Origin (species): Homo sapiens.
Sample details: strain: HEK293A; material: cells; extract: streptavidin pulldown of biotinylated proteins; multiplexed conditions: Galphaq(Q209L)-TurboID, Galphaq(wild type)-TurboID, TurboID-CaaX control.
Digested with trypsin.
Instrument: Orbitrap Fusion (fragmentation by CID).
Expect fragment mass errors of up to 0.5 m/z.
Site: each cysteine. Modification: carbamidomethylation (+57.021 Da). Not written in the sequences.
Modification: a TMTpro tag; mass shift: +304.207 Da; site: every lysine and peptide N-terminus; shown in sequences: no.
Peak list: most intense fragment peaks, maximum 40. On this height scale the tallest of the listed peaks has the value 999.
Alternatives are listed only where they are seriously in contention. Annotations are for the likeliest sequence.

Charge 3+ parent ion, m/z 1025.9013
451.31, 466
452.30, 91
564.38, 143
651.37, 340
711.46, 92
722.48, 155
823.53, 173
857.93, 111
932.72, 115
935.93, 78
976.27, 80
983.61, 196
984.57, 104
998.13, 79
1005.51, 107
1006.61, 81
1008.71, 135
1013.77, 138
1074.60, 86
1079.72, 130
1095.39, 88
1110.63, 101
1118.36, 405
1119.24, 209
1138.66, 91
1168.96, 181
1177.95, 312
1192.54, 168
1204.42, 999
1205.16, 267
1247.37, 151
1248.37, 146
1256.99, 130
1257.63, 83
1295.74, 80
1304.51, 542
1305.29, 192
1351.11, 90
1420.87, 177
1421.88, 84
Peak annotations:
451.31	y1
452.30	y1 M+1
564.38	y2
651.37	y3
722.48	y4
823.53	y5
983.61	b16^2+
1079.72	b8
1110.63	y8
1118.36	b19-H2O^2+
1177.95	b20^2+
1192.54	b9
1204.42	b21-H2O^2+
1256.99	b22^2+
1257.63	y21^2+
1304.51	b23-H2O^2+
1420.87	b11
1421.88	b11 M+1
Candidates: {"LGSAADFLLDISETDLSSLTASIK": "strong"}
Modified residues: only the fixed ones
Chemical formula: C124[13C]14H229N27[15N]4O46
Calculated mass: 3074.6884 Da
Precursor mass error: -2.1 ppm
Share of listed intensity explained: 63%
Source protein: Filamin-B (FLNB, O75369)
Species: Homo sapiens
Measured neutral mass: 3074.682 Da
Residues whose order the peaks leave open: L1-S3, A4-L8, D10-I11, S12-L16, S17-L19